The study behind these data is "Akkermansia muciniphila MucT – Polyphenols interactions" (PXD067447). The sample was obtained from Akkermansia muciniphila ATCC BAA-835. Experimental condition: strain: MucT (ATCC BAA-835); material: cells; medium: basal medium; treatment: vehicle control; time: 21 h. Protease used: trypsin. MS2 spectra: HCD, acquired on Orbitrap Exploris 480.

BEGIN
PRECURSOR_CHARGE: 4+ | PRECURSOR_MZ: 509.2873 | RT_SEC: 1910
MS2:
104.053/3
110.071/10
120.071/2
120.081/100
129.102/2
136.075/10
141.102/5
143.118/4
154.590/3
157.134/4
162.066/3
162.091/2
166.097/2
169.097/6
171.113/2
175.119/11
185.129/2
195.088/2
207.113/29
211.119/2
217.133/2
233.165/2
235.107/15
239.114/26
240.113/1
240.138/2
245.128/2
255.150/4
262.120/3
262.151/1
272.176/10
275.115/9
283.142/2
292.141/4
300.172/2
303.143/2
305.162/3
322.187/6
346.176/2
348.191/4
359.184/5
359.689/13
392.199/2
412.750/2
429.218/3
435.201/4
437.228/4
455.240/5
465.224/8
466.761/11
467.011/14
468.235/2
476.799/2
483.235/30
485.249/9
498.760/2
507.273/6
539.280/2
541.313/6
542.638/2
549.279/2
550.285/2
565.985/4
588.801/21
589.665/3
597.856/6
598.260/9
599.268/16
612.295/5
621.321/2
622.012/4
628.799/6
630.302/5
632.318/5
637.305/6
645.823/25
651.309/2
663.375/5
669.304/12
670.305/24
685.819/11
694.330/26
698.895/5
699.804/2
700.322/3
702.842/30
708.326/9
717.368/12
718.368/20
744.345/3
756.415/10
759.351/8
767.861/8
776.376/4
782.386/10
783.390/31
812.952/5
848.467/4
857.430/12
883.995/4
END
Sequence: VAPAALDAMIEKVGLSHRR - 90%
Mods: none | Elemental formula: C88H152N28O25S | Explained intensity: 14% | Backbone bonds with an ion: 12 of 18 | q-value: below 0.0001 | Protein: ABC transporter related (Amuc_0335, B2UMW8) | Organism: Akkermansia muciniphila | Residues whose order the peaks leave open: V1-A2, V13-R18
Fragment matches: y1 (175.119), y7 2+ (412.750), y8 2+ (476.799), y9 2+ (541.313), y10 2+ (597.856), y11 2+ (663.375), y12 2+ (698.895), y13 2+ (756.415), y14 2+ (812.952), y15 2+ (848.467), y15 3+ (565.985), y16 2+ (883.995), y16 3+ (589.665), y17 3+ (622.012), y17 4+ (466.761), b2 (171.113), a2 (143.118), imm. M (104.053), imm. H (110.071), y17 4+ isotope (467.011)
Likely interfering peptide: HTPFFNNYRPQFYFR (4+), giving b2 (239.114), y2 (322.187), b4 (483.235), y3 (485.249), b5 (630.302), y4 (632.318), b6 (744.345), y6 (857.430)